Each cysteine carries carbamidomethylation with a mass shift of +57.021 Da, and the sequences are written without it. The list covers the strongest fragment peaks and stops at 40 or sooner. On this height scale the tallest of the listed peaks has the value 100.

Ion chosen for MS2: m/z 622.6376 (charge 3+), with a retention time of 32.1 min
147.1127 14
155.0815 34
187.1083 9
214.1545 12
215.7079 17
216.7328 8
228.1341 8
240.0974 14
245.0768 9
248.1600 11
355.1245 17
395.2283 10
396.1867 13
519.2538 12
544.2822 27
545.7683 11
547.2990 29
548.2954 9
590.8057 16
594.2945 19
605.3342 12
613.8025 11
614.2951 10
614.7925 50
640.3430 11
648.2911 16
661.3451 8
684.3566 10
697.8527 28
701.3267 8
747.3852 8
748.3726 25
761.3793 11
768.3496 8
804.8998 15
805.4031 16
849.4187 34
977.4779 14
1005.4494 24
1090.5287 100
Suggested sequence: EQDVDVSSHSHTINGLK
Certainty: probable
Not ruled out: n/a
Molecular formula: C77H124N24O30
Error: -0.3 ppm
Matched intensity: 19%
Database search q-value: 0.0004
From protein: Neogenin (NEO1, F1MNL4)
Organism: Bos taurus
Residues whose order the peaks leave open: E1-Q2, S7-L16
Labelled peaks: y1 = 147.11, b2-H2O = 240.10, b3-H2O = 355.12, y11++ = 590.81, y12++ = 640.34, y13++ = 697.85, y14++ = 747.39, y15++ = 804.90, y15++ M+1 = 805.40

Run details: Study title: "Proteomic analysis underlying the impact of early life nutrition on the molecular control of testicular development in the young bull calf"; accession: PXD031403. The origin of the sample is Bos taurus. Sample details: material: testes parenchyma. Protease: trypsin. Run on Q Exactive, fragmented with HCD.